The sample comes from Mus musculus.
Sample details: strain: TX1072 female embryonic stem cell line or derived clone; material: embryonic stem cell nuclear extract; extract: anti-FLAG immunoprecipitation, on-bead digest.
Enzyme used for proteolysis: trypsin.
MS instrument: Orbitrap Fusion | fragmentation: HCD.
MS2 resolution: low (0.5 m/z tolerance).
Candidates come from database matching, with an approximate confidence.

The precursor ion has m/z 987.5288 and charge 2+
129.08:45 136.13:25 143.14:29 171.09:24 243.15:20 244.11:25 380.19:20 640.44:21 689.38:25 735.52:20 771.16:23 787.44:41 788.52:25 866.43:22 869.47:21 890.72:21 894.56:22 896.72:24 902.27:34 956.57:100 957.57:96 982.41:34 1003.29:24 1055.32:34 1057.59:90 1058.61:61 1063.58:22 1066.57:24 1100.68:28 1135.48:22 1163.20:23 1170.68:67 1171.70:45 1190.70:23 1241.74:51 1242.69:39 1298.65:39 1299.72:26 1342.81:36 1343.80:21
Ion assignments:
956.57  y9
1057.59  y10
1170.68  y11
1241.74  y12
1342.81  y13
787.44  b8-17
788.52  b8-17 M+1
1058.61  y10 M+1
1171.70  y11 M+1
1242.69  y12 M+1
1343.80  y13 M+1
Best match: SSLEQSTALTPTQALGLTR (90%)
Modifications: none
Formula: C83H144N24O31
Precursor error: +0.1 ppm
Cleavages seen: 5 of 18
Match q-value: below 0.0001
Observed mass: 1973.043 Da